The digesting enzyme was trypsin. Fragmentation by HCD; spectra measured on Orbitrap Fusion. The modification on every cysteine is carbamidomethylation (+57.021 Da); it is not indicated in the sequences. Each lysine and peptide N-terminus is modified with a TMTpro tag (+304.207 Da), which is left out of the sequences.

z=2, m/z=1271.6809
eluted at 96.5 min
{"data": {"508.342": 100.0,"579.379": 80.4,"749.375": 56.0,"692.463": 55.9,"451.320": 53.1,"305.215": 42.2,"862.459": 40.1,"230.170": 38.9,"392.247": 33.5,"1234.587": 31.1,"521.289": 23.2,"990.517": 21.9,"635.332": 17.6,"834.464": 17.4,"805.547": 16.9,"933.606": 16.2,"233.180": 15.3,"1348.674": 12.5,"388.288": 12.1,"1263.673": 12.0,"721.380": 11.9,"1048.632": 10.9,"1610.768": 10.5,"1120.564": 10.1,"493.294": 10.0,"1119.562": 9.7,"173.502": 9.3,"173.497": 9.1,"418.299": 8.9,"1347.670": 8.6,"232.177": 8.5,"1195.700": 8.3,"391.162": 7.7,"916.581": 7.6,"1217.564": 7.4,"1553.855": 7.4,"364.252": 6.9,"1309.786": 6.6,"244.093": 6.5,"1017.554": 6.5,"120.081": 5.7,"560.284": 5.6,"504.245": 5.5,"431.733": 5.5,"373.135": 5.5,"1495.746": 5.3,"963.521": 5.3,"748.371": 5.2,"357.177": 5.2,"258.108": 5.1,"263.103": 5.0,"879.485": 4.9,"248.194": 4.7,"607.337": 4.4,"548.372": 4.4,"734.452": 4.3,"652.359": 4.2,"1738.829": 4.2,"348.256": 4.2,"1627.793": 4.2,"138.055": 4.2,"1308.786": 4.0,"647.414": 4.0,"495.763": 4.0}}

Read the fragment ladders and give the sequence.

Precursor record: m/z 1271.6809 | charge 2+ | neutral mass 2541.347 Da.

y-ion ladder, read starting at the C-terminus, from H2O plus a proton (19.018):
y1 451.320: +432.302 = K(+304.21)
y2 508.342: +57.022 = G
y3 579.379: +71.037 = A
y4 692.463: +113.084 = L/I
y5 805.547: +113.084 = L/I
y6 933.606: +128.059 = Q
y7 1048.632: +115.026 = D
y8 1195.700: +147.068 = F
y9 1308.786: +113.086 = L/I
From the last y ion to the whole peptide (MH+): 1233.57 = an unassigned stretch

b series (read from the N-terminus; start 1.007, a proton):
b1 392.247: +391.240 = S with the terminal +304.21
b2 521.289: +129.042 = E
b3 635.332: +114.043 = N
b4 749.375: +114.043 = N
b5 862.459: +113.084 = L/I
b6 990.517: +128.058 = Q
b7 1119.562: +129.045 = E
b8 1234.587: +115.025 = D
b9 1347.670: +113.083 = L/I

Sequence matched: SENNLQEDLFDQILAGK (theoretical mass 2541.357 Da). The steps do not tell L from I, so the letters chosen there are not shown by the ladders.

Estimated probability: 99%
Peak identities: [(451.320, "y1"), (508.342, "y2"), (579.379, "y3"), (692.463, "y4"), (805.547, "y5"), (933.606, "y6"), (1048.632, "y7"), (1195.700, "y8"), (1308.786, "y9"), (392.247, "b1"), (521.289, "b2"), (635.332, "b3"), (749.375, "b4"), (862.459, "b5"), (990.517, "b6"), (1119.562, "b7"), (1234.587, "b8"), (1347.670, "b9"), (916.581, "y6-NH3"), (1217.564, "b8-NH3"), (364.252, "a1"), (493.294, "a2"), (607.337, "a3"), (721.380, "a4"), (834.464, "a5"), (244.093, "int EN"), (258.108, "int QE"), (263.103, "int FD"), (357.177, "int DQI"), (373.135, "int QED"), (391.162, "int FDQ"), (504.245, "int LFDQ"), (120.081, "imm F"), (305.215, "whole tag"), (1120.564, "b7 iso1"), (1348.674, "b9 iso1")]